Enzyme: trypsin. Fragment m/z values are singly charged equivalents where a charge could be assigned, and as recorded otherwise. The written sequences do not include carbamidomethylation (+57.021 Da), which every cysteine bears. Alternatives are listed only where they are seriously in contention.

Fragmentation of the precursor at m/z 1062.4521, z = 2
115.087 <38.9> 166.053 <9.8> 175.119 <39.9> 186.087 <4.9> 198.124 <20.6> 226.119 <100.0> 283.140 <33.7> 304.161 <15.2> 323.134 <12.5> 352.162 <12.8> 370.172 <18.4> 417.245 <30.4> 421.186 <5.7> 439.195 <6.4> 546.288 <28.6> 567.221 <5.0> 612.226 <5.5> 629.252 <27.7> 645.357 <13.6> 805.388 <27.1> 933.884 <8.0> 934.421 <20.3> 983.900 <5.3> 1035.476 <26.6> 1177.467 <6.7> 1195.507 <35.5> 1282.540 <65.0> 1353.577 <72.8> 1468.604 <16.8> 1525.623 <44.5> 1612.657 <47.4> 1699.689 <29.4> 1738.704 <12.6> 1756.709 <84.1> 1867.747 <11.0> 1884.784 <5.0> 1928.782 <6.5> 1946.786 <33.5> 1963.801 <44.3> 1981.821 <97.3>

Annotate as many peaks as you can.
175.119 y1 +R | 304.161 y2 +E | 417.245 y3 +L | 546.288 y4 +E | 645.357 y5 +V | 805.388 y6 +C | 934.421 y7 +E | 1035.476 y8 +T | 1195.507 y9 +C | 1282.540 y10 +S | 1353.577 y11 +A | 1468.604 y12 +D | 1525.623 y13 +G | 1612.657 y14 +S | 1699.689 y15 +S | 1756.709 y16 +G | 1884.784 y17 +Q | 1981.821 y18 +P | 1738.704 y16-18 | 1867.747 y17-17 | 933.884 y17-18^2+ | 1963.801 y18-18 | 115.087 a2 | 186.087 internal-QG | 198.124 internal-PQ-28 | 226.119 internal-PQ | 283.140 internal-PQG | 370.172 internal-PQGS

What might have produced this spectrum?
AAPQGSSGDASCTECVELER (high, 99%)

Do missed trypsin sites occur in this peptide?
None.